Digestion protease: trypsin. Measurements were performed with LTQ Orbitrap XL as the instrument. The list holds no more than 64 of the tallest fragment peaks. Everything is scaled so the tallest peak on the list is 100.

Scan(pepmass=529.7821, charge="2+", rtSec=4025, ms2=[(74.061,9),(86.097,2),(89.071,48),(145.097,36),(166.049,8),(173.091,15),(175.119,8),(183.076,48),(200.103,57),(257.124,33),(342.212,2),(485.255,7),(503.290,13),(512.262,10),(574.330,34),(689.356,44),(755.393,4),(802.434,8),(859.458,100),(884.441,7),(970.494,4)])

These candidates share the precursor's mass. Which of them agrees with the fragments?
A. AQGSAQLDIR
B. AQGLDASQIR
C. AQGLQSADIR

Option B. b and y ions that find a matching peak: 6 for A, 9 for B and 7 for C.

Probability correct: 99%
Peak assignments:
y1 175.119
y4 503.290
y5 574.330
y6 689.356
y7 802.434
y8 859.458
b2 200.103
b3 257.124
b9 884.441
y9-NH3 970.494
y9-H2O²⁺ 485.255
b2-NH3 183.076
immonium L/I 86.097